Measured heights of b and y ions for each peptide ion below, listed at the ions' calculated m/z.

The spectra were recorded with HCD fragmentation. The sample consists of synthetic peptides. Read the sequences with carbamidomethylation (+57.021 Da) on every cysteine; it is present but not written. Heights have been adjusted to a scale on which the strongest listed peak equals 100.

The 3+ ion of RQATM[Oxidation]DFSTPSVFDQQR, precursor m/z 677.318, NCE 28
> (175.1190,8.0) "y1"
> (302.6472,2.0) "b5^2+"
> (303.1775,4.0) "y2"
> (356.2041,5.0) "b3"
> (360.1607,22.0) "b6^2+"
> (431.2361,21.0) "y3"
> (433.6949,5.0) "b7^2+"
> (457.2518,5.0) "b4"
> (477.2109,6.0) "b8^2+"
> (488.7460,89.0) "y8^2+"
> (527.7347,3.0) "b9^2+"
> (539.2698,10.0) "y9^2+"
> (546.2631,19.0) "y4"
> (582.7858,2.0) "y10^2+"
> (604.2872,12.0) "b5"
> (656.3200,5.0) "y11^2+"
> (693.3315,56.0) "y5"
> (719.3141,57.0) "b6"
> (792.3999,21.0) "y6"
> (866.3825,27.0) "b7"
> (879.4319,37.0) "y7"
> (928.4176,3.0) "b16^2+"
> (953.4146,12.0) "b8"
> (976.4847,100.0) "y8"
> (1054.4623,46.0) "b9"
> (1077.5323,8.0) "y9"
> (1164.5643,10.0) "y10"

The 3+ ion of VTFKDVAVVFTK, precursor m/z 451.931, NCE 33
> (147.1128,36.0) "y1"
> (201.1234,25.0) "b2"
> (247.6523,5.0) "y4^2+"
> (248.1605,84.0) "y2"
> (297.1865,2.0) "y5^2+"
> (348.1918,9.0) "b3"
> (381.2133,2.0) "b7^2+"
> (395.2289,100.0) "y3"
> (476.2867,11.0) "b4"
> (494.2973,92.0) "y4"
> (503.8002,27.0) "y9^2+"
> (577.3344,8.0) "y10^2+"
> (591.3137,31.0) "b5"
> (593.3657,47.0) "y5"
> (627.8583,12.0) "y11^2+"
> (664.4028,27.0) "y6"
> (690.3821,27.0) "b6"
> (761.4192,37.0) "b7"
> (763.4713,14.0) "y7"
> (860.4876,15.0) "b8"
> (878.4982,37.0) "y8"
> (1006.5931,12.0) "y9"

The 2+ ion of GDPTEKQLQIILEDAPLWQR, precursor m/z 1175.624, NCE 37
> (175.1190,17.0) "y1"
> (303.1775,6.0) "y2"
> (500.1987,11.0) "b5"
> (699.3937,20.0) "y5"
> (756.3522,12.0) "b7"
> (770.4308,100.0) "y6"
> (869.4363,7.0) "b8"
> (885.4577,8.0) "y7"
> (997.4949,6.0) "b9"
> (1014.5003,19.0) "y8"
> (1127.5844,26.0) "y9"
> (1240.6685,38.0) "y10"
> (1353.7526,19.0) "y11"
> (1481.8110,19.0) "y12"
> (1594.8951,21.0) "y13"
> (1722.9537,9.0) "y14"

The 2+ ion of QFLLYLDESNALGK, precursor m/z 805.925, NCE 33
> (147.1128,11.0) "y1"
> (204.1343,37.0) "y2"
> (276.1343,70.0) "b2"
> (317.2183,23.0) "y3"
> (388.2554,18.0) "y4"
> (389.2183,100.0) "b3"
> (502.2984,24.0) "y5"
> (589.3304,23.0) "y6"
> (665.3657,3.0) "b5"
> (718.3730,24.0) "y7"
> (833.4000,54.0) "y8"
> (946.4840,74.0) "y9"
> (1109.5474,86.0) "y10"
> (1222.6313,42.0) "y11"
> (1294.6313,3.0) "b11"
> (1335.7155,25.0) "y12"